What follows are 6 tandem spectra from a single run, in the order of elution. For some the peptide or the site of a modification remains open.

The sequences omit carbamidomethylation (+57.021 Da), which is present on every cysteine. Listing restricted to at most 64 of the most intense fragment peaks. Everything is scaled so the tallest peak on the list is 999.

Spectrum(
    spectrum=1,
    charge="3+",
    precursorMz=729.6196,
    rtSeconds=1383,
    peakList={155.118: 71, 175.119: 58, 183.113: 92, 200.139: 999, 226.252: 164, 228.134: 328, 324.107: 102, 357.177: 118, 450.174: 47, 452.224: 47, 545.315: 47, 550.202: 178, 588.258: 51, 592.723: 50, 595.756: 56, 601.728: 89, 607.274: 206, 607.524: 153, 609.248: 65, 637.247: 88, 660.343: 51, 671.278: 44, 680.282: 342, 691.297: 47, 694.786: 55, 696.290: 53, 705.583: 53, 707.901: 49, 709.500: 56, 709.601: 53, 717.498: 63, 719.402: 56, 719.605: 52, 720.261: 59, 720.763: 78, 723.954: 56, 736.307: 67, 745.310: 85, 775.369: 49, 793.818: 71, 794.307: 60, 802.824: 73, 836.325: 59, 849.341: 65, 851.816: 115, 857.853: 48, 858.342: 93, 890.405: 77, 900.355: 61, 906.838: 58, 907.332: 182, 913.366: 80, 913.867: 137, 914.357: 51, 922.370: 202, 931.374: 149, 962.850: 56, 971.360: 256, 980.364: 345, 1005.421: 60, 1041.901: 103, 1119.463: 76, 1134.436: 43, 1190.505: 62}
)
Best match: NIEQDTS(ph)EANDDDDQNKR (probable, 90%); NIEQDT(ph)SEANDDDDQNKR (unlikely, 5%)
Matched peaks for the first candidate: 175.12 [y1]; 200.14 [a2]; 228.13 [b2]; 357.18 [b3]; 545.32 [y4]; 595.76 [y10++]; 660.34 [y5]; 694.79 [y12-H3PO4++]; 745.31 [y13-H3PO4++]; 775.37 [y6]; 794.31 [y13++]; 802.82 [y14-H3PO4++]; 851.82 [y14++]; 890.41 [y7]; 906.84 [y15-H2O++]; 907.33 [y15-NH3++]; 931.37 [y16-H3PO4++]; 971.36 [y16-H2O++]; 980.36 [y16++]; 1005.42 [y8]; 1119.46 [y9]; 1190.51 [y10]

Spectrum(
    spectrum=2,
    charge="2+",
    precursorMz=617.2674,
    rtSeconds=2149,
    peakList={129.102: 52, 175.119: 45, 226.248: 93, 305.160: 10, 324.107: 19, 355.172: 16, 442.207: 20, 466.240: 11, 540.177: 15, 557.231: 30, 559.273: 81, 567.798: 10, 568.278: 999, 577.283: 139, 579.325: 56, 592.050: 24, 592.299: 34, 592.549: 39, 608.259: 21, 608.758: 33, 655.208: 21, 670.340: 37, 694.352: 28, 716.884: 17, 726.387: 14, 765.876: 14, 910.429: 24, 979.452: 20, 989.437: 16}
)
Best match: RS(ph)TDDLSGFR (confident, 98%)
Matched peaks: 175.12 [y1]; 305.16 [y2-NH3]; 324.11 [b2]; 442.21 [b4-H3PO4]; 466.24 [y4]; 540.18 [b4]; 557.23 [b5-H3PO4]; 568.28 [parent-H3PO4++]; 579.33 [y5]; 608.26 [parent-H2O++]; 608.76 [parent-NH3++]; 655.21 [b5]; 694.35 [y6]; 910.43 [y8]; 979.45 [y9-H3PO4]

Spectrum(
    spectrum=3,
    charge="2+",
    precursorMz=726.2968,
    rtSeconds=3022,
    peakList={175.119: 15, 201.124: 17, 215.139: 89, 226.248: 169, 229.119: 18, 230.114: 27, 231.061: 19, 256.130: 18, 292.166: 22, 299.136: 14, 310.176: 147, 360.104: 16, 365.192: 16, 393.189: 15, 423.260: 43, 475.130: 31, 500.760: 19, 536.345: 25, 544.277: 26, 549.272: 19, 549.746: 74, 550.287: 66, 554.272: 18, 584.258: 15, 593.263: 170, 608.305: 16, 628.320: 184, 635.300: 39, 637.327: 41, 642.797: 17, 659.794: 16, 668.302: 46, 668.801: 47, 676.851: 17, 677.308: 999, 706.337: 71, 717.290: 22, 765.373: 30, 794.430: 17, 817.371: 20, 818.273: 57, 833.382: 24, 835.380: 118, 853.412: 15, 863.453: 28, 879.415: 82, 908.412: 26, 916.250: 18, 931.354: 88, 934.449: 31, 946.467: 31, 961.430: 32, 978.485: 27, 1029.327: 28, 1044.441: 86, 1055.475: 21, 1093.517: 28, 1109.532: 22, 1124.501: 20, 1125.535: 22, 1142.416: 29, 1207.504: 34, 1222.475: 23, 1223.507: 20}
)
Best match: S(ph)VSHS(ph)EELLYK (confident, 98%)
Matched peaks: 256.13 [b3-H3PO4]; 292.17 [y2-H2O]; 310.18 [y2]; 393.19 [b4-H3PO4]; 423.26 [y3]; 500.76 [y8-H3PO4++]; 536.35 [y4]; 544.28 [y9-H3PO4++]; 549.75 [y8++]; 584.26 [y9-H2O++]; 593.26 [y9++]; 642.80 [y10++]; 677.31 [parent-H3PO4++]; 717.29 [parent-H2O++]; 794.43 [y6]; 818.27 [b7-H3PO4]; 863.45 [y7-H3PO4]; 916.25 [b7]; 931.35 [b8-H3PO4]; 961.43 [y7]; 1029.33 [b8]; 1044.44 [b9-H3PO4]; 1142.42 [b9]; 1207.50 [b10-H3PO4]

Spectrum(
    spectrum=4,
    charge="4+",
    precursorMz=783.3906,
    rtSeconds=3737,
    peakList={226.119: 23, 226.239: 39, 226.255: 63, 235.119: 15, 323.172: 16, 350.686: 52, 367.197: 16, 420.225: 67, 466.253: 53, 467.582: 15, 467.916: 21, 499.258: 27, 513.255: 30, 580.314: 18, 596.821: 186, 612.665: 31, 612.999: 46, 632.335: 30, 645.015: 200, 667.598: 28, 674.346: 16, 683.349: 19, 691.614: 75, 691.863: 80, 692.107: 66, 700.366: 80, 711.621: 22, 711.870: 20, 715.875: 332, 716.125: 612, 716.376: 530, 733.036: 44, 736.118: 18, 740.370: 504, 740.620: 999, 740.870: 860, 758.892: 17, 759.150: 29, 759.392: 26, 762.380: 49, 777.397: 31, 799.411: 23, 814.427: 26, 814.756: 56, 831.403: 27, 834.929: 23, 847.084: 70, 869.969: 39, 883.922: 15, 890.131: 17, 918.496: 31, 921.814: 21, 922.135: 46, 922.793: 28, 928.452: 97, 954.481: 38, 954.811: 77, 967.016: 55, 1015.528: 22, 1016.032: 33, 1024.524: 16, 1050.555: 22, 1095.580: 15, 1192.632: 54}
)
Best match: TAPPPQPSSAPS(ph)PPPQIHAPPGQLPHPHGR (possible, 55%); TAPPPQPSS(ph)APSPPPQIHAPPGQLPHPHGR (unlikely, 20%); TAPPPQPS(ph)SAPSPPPQIHAPPGQLPHPHGR (unlikely, 10%)
Matched peaks for the first candidate: 350.69 [y6++]; 367.20 [b4]; 466.25 [y4]; 467.58 [y13+++]; 467.92 [y13+++ M+1]; 580.31 [y16+++]; 596.82 [y11++]; 612.67 [y17+++]; 613.00 [y17+++ M+1]; 632.34 [y12++]; 645.02 [y18+++]; 700.37 [y6]; 733.04 [y20+++]; 740.37 [y28++++]; 740.62 [y28++++ M+1]; 740.87 [y28++++ M+2]; 758.89 [parent-H3PO4++++]; 847.08 [y24+++]; 869.97 [y16++]; 918.50 [y17++]; 967.02 [y18++]; 1095.58 [y10]; 1192.63 [y11]

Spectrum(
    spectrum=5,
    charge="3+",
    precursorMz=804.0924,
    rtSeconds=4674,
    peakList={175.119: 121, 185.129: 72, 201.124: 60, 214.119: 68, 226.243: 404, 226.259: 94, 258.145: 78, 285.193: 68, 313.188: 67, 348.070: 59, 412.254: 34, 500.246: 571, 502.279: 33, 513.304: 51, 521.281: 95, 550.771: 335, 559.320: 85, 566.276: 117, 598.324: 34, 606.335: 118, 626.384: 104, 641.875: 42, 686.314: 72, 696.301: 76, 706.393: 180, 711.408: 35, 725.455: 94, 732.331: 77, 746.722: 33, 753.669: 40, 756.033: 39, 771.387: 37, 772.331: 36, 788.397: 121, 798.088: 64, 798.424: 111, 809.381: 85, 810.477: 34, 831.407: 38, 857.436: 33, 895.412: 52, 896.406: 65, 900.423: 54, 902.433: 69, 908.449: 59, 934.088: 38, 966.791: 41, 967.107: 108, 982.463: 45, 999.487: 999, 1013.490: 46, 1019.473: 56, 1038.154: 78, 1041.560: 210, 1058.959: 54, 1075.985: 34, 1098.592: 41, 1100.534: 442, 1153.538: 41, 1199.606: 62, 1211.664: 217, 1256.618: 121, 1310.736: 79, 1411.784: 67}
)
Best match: AIEKAIVNSDLGVTPNNDGDVIR (confident, 99%)
Matched peaks: 175.12 [y1]; 185.13 [b2]; 201.12 [internal VT]; 214.12 [internal VN]; 258.15 [internal EK]; 500.25 [y9++]; 513.30 [b5]; 521.28 [b10++]; 550.77 [y10++]; 559.32 [y5]; 606.34 [b12++]; 626.38 [b6]; 706.39 [b14++]; 725.46 [b7]; 788.40 [y7]; 798.09 [parent-H2O+++]; 798.42 [parent-H2O+++ M+1]; 902.43 [y8]; 982.46 [y9-NH3]; 999.49 [y9]; 1041.56 [b10]; 1100.53 [y10]; 1199.61 [y11]; 1211.66 [b12]; 1256.62 [y12]; 1310.74 [b13]; 1411.78 [b14]

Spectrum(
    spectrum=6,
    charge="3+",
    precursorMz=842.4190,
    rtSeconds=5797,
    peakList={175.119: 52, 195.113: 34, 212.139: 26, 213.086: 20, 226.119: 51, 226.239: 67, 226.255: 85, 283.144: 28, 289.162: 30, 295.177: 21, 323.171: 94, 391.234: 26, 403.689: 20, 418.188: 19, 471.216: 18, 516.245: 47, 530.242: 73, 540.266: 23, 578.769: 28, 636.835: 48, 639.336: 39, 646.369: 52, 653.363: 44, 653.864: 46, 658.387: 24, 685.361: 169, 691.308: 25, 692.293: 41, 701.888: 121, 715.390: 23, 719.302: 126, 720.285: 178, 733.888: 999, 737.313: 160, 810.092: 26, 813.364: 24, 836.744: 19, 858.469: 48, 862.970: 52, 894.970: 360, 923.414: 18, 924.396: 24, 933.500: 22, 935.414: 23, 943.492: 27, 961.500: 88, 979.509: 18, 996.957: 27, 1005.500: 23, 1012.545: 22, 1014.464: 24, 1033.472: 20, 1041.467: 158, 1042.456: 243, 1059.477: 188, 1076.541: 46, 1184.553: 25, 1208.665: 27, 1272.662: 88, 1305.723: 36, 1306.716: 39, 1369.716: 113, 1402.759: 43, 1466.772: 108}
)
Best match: QRS(ph)WVPPQPPPVAM(ox)AEAVEAIR (probable, 90%)
Matched peaks: 175.12 [y1]; 195.11 [internal PP]; 226.12 [internal PQ]; 323.17 [internal PPQ]; 391.23 [internal PPPV]; 530.24 [b8++]; 540.27 [b4-H3PO4]; 578.77 [b9++]; 636.84 [y12++]; 639.34 [b5-H3PO4]; 653.36 [y13-CH4SO++]; 653.86 [y13-CH4SO++ M+1]; 658.39 [y6]; 685.36 [y13++]; 701.89 [y14-CH4SO++]; 719.30 [b5-H2O]; 720.29 [b5-NH3]; 733.89 [y14++]; 737.31 [b5]; 836.74 [parent-NH3+++]; 858.47 [y8]; 862.97 [y17-CH4SO++]; 894.97 [y17++]; 961.50 [b8-H3PO4]; 1005.50 [y9]; 1012.55 [y10-CH4SO]; 1041.47 [b8-H2O]; 1042.46 [b8-NH3]; 1059.48 [b8]; 1076.54 [y10]; 1208.67 [y12-CH4SO]; 1272.66 [y12]; 1305.72 [y13-CH4SO]; 1306.72 [y13-CH4SO M+1]; 1369.72 [y13]; 1466.77 [y14]

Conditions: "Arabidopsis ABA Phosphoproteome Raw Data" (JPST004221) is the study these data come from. The sample was prepared from Arabidopsis thaliana. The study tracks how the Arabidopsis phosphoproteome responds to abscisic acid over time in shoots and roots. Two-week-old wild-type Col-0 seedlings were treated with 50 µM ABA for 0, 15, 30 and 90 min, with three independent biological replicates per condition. Sample details: strain: Col-0; genotype: wild type; material: shoot; treatment: abscisic acid (ABA); dose: 50 µM; time: 90 min; extract: phosphopeptide enrichment (HAMMOC). Digestion of the proteins employed trypsin. The measurements used Q Exactive as the mass spectrometer and HCD for fragmentation.